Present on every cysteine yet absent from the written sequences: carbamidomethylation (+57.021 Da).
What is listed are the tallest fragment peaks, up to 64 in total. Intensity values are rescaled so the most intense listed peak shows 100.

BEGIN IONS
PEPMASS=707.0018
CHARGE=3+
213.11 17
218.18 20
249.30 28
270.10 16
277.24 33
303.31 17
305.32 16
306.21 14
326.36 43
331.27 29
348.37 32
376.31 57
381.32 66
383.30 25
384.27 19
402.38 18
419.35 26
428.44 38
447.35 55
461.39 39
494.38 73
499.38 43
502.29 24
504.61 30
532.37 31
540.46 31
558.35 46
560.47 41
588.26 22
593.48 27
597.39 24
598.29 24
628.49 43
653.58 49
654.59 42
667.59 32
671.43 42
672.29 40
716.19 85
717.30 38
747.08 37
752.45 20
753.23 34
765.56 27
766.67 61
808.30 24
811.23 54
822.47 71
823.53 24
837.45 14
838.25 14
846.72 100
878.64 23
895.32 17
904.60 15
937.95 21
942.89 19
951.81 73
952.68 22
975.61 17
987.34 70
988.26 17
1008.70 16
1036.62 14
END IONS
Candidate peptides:
  [Formyl]-ASGDKETPPAEGEGHEAPIAK - 0.60
  ASGDKET[Formyl]PPAEGEGHEAPIAK - 0.10
  AS[Formyl]GDKETPPAEGEGHEAPIAK - 0.10
Positional isomers that this scan does not fully resolve.
Protein: SH3 and PX domain-containing protein 2A (SH3PXD2A, Q5TCZ1)
Position in protein: 355-375
Protein's organism: Homo sapiens
Ion assignments (top candidate): 218.18 (y2 +AK), 331.27 (y3 +I), 428.44 (y4 +P), 499.38 (y5 +A), 628.49 (y6 +E), 765.56 (y7 +H), 383.30 (y7++), 822.47 (y8 +G), 1008.70 (y10 +GE), 653.58 (y13++ +PAE), 752.45 (y15++ +TP), 502.29 (y15+++), 811.23 (b16++), 846.72 (b17++ +A), 895.32 (b18++ +P), 987.34 (b20++ +IA), 837.45 (b17-H2O++), 951.81 (b19++ or y9), 823.53 (y8 iso1)

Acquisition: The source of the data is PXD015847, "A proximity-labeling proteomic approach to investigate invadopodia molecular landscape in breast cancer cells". Organism(s): Homo sapiens. The sample: strain: MDA-MB-231; material: cells; extract: avidin pulldown of biotinylated proteins. The protease used was trypsin. Acquisition was done on LTQ Orbitrap Velos. MS2 resolution: low (0.5 m/z tolerance).